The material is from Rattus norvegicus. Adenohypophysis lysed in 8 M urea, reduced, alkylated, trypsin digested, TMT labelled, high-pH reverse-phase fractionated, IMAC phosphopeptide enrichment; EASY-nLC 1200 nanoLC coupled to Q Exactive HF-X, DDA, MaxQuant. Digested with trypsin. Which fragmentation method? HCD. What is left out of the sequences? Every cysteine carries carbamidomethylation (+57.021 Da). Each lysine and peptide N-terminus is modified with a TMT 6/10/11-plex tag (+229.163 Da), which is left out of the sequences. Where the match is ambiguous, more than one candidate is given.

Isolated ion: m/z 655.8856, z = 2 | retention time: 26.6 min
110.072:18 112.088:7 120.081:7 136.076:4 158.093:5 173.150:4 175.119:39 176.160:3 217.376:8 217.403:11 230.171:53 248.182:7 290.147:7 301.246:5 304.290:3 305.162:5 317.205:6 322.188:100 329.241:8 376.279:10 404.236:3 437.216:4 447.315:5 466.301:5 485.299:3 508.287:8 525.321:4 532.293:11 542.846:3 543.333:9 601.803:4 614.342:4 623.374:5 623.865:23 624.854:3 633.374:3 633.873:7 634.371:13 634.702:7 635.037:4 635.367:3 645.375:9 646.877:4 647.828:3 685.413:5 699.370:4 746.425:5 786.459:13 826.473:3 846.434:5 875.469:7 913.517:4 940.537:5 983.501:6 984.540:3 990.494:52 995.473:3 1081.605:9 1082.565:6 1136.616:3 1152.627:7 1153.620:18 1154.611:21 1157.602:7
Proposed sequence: PASSLTPGPVR
Conf.: 0.90
Matched intensity: 24%
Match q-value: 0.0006
Precursor neutral mass: 1309.757 Da
Stretches of unproven order: S4-L5, P7-G8, P9-V10
Fragment ions:
175.119: y1
525.321: y5
826.473: y8
913.517: y9
984.540: y10
485.299: b3
685.413: b5
786.459: b6
940.537: b8
158.093: y1-NH3
508.287: y5-NH3
646.877: precursor-H2O++
112.088: immonium R-NH3
230.171: intact tag